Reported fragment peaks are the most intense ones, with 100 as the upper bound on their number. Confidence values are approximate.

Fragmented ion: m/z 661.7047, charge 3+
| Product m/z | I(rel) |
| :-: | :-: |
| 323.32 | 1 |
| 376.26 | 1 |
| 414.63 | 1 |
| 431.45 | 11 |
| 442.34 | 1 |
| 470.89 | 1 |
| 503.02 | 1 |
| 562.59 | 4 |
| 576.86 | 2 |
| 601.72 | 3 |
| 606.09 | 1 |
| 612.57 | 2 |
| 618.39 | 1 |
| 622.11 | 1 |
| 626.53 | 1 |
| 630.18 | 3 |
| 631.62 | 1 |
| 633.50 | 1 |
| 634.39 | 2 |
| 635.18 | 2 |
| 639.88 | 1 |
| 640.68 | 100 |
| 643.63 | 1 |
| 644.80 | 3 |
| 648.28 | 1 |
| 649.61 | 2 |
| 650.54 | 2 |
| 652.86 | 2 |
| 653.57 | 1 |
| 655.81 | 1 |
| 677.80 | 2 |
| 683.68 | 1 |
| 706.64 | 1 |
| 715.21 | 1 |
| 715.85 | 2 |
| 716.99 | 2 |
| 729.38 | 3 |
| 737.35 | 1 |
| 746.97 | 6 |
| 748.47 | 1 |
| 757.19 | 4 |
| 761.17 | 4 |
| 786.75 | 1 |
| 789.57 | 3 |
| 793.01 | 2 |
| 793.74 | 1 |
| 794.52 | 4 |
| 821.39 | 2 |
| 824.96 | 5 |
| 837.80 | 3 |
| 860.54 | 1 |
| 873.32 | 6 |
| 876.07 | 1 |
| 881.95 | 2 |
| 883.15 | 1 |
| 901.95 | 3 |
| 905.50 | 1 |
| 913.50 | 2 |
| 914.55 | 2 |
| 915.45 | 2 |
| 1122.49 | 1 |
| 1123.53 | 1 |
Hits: unassigned
Precursor neutral mass: 1982.092 Da

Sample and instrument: Sample organism: Saccharomyces cerevisiae. Recorded for this sample: run type: fraction series; method: TMT 2-plex, multinotch SPS-MS3, Orbitrap Fusion; fraction: super-fraction 6. Fragment m/z values are accurate only to about 0.5.